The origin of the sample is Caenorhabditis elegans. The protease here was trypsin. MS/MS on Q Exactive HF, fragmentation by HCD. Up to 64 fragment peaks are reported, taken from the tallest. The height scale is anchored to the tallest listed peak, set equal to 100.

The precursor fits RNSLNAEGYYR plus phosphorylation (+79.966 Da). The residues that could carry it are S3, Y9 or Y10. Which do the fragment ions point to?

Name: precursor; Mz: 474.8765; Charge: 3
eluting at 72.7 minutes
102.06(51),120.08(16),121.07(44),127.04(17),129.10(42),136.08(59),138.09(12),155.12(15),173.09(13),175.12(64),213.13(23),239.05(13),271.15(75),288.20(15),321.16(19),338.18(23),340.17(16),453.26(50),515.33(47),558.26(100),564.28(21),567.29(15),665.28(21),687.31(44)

The site is S3, and the peptide is written RNS[Phospho]LNAEGYYR. The evidence from y4+ at 558.26, b5+ at 665.28 and y5+ at 687.31 fits S3 and not Y9. y2+ at 338.18, y4+ at 558.26 and y5+ at 687.31 can be explained by S3 but not by Y10.

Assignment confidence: 0.99
Assigned peaks: {"imm E": 102.06, "imm Y": 136.08, "y1+": 175.12, "b2+": 271.15, "y2-NH3+": 321.16, "y2+": 338.18, "b3-H3PO4+": 340.17, "b4-H3PO4+": 453.26, "y4+": 558.26, "b5-H3PO4+": 567.29, "b5+": 665.28, "y5+": 687.31}